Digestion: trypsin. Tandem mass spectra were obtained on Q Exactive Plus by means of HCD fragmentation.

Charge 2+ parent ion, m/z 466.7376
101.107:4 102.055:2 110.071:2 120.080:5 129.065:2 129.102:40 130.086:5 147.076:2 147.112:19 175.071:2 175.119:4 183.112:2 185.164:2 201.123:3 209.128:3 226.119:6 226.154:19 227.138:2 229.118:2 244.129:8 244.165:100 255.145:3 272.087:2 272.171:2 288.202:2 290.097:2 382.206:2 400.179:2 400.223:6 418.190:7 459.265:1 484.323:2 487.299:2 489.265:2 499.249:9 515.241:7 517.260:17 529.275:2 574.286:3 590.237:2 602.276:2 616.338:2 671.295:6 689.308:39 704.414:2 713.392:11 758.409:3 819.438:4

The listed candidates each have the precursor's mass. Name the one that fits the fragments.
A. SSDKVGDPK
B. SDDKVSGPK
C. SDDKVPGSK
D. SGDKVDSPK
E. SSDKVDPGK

(A)
Count the b and y ions that match: 9 for A, 3 for B, 1 for C, 5 for D and 6 for E.

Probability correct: 99%
Matched peaks:
147.112,y1
244.165,y2
758.409,y7
175.071,b2
290.097,b3
418.190,b4
517.260,b5
574.286,b6
689.308,b7
129.102,y1-H2O
130.086,y1-NH3
226.154,y2-H2O
227.138,y2-NH3
272.087,b3-H2O
400.179,b4-H2O
499.249,b5-H2O
671.295,b7-H2O
147.076,a2
489.265,a5
244.129,internal DK
101.107,immonium K